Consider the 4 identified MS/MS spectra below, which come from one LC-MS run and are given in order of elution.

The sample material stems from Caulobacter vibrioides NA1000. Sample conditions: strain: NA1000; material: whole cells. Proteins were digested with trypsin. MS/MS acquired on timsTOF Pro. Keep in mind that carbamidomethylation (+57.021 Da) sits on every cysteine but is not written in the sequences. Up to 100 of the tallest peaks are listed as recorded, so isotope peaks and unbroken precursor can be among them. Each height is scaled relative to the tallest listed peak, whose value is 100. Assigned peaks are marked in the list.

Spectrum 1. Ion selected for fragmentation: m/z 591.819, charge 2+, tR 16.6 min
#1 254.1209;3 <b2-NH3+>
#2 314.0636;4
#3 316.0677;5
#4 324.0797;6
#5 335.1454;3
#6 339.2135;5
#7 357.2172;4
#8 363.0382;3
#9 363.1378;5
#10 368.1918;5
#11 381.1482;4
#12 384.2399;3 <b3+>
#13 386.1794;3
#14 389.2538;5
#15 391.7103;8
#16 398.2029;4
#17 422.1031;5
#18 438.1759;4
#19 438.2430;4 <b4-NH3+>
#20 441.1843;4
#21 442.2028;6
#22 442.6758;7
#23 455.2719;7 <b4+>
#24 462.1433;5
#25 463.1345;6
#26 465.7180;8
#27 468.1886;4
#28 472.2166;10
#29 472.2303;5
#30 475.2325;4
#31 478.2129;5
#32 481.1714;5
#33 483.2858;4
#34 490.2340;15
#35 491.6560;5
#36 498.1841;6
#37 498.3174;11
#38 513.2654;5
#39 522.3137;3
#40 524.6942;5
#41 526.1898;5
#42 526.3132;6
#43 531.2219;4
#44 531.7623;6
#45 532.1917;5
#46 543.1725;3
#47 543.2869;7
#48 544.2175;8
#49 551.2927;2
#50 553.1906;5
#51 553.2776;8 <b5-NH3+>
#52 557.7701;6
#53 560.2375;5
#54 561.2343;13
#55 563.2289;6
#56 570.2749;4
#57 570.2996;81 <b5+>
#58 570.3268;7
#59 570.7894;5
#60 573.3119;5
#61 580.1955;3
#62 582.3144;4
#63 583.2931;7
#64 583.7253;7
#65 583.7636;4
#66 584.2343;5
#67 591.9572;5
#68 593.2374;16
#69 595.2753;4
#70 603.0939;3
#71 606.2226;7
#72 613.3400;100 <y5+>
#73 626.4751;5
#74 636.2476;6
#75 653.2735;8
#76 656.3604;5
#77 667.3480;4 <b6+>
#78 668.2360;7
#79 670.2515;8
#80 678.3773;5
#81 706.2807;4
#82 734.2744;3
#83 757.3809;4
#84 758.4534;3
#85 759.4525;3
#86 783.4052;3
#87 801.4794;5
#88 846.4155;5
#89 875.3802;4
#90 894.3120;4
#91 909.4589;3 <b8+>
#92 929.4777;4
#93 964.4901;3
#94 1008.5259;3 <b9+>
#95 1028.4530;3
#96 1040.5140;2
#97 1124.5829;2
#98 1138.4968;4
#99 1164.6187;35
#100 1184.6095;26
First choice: RNIADPNQVR (high, 95%)
Molecular formula: C48H83N19O16
Protein match: beta-N-acetylhexosaminidase (CCNA_02085, A0A0H3C9G9)
Taxon: Caulobacter vibrioides
Precursor neutral mass: 1181.623 Da
Stretches of unproven order: R1-I3, N7-Q8

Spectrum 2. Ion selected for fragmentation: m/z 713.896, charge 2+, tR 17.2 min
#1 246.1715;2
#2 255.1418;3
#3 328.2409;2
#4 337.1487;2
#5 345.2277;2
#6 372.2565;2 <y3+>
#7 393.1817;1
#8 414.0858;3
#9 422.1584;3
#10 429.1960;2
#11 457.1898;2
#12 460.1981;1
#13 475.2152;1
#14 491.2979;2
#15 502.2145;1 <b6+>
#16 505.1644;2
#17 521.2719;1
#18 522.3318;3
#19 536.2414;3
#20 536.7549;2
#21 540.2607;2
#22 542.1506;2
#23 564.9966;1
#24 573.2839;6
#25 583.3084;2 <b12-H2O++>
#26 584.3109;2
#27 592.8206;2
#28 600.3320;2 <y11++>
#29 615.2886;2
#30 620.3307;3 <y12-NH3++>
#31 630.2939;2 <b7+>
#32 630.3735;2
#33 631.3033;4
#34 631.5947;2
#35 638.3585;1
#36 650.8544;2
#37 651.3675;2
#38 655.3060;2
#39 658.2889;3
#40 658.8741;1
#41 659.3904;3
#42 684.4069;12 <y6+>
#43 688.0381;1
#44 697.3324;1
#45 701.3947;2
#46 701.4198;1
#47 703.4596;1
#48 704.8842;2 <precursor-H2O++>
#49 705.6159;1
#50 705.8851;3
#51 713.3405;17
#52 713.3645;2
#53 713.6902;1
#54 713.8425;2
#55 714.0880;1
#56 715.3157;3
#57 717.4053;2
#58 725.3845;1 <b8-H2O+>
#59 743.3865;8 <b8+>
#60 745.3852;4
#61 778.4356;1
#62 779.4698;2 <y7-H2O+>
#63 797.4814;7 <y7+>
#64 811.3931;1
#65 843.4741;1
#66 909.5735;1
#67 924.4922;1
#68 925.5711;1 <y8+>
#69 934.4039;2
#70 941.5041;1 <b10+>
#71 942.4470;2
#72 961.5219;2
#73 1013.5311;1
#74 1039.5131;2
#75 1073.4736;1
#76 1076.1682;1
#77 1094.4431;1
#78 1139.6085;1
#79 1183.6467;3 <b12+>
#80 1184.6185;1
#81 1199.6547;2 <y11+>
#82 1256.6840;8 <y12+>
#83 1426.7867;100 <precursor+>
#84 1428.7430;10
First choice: GIGGGCKLPTNKPK (very high, 99%)
Molecular formula: C61H107N19O18S
Protein match: Uncharacterized protein (CCNA_00398, A0A0H3C6R0)
Taxon: Caulobacter vibrioides
Precursor neutral mass: 1425.777 Da
Stretches of unproven order: G1-I2, G4-C6, P9-T10, P13-K14

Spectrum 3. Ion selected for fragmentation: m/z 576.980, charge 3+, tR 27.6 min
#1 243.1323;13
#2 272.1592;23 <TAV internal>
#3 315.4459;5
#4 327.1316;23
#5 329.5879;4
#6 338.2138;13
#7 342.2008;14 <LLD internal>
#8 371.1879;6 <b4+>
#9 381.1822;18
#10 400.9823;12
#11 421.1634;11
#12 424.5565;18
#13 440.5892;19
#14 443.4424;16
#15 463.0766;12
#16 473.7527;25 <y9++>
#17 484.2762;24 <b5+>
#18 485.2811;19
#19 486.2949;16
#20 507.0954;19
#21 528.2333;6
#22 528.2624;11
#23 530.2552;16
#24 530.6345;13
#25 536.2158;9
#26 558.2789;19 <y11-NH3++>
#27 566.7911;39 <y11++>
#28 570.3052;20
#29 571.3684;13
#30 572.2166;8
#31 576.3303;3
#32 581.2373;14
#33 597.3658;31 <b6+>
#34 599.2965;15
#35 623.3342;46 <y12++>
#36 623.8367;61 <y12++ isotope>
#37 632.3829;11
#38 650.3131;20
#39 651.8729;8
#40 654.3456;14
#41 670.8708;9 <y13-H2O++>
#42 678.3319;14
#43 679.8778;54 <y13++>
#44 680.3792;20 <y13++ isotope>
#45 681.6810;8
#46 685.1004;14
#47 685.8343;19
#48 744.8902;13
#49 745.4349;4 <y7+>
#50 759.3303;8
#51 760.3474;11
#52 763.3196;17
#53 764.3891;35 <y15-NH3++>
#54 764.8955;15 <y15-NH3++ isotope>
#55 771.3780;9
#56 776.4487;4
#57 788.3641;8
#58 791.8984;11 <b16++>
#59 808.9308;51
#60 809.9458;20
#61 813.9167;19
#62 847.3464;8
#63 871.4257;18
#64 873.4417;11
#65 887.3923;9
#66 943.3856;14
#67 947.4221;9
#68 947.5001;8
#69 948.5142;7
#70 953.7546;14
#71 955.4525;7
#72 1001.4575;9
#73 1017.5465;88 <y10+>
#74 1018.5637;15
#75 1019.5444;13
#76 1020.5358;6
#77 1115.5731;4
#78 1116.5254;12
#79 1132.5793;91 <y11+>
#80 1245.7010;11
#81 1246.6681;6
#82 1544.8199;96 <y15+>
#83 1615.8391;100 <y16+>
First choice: LAGELLDASNNRGTAVK (very high, 99%)
Molecular formula: C72H125N23O26
Protein match: Small ribosomal subunit protein uS7 (rpsG, B8H415)
Taxon: Caulobacter vibrioides
Precursor neutral mass: 1727.918 Da
Stretches of unproven order: G3-E4, S9-N10, N11-V16

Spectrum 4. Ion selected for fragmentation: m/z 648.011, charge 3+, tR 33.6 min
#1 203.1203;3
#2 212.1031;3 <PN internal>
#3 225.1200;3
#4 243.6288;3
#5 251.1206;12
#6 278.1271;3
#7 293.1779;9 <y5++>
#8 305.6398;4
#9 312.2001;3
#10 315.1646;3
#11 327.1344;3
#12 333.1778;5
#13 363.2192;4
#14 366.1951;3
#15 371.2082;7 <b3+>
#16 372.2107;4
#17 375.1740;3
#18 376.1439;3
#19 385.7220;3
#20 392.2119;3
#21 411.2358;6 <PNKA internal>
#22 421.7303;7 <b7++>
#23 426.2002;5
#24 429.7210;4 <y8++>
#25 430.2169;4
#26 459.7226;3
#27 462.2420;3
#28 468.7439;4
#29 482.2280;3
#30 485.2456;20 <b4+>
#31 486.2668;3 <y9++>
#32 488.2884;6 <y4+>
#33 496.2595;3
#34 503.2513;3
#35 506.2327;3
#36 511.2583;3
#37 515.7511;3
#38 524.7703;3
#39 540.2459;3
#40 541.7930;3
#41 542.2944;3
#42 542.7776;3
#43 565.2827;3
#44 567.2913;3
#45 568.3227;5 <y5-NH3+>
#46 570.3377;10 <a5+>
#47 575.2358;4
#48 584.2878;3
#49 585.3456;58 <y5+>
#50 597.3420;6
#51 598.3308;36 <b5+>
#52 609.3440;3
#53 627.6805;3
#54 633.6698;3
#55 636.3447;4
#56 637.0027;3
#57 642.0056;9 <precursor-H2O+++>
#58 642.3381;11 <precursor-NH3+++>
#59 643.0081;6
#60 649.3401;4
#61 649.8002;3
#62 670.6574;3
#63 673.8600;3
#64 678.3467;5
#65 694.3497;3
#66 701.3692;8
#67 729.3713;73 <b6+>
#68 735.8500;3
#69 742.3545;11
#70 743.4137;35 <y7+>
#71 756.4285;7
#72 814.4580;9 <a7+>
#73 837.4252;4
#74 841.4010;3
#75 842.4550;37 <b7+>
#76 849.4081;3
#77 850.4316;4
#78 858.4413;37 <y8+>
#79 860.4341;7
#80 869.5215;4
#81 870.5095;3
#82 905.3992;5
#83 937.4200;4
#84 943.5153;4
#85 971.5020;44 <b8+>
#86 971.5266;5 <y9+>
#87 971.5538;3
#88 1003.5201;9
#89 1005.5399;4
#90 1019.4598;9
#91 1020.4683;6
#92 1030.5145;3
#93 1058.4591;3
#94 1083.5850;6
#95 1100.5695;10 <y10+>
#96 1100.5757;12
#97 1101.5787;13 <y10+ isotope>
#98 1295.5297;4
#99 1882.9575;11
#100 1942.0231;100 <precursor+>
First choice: RVDNLMIELDGTPNKAR (very high, 99%)
Molecular formula: C81H140N26O27S
Protein match: Enolase (eno, B8GW68)
Taxon: Caulobacter vibrioides
Precursor neutral mass: 1941.011 Da
Stretches of unproven order: R1-D3, G11-T12, N14-R17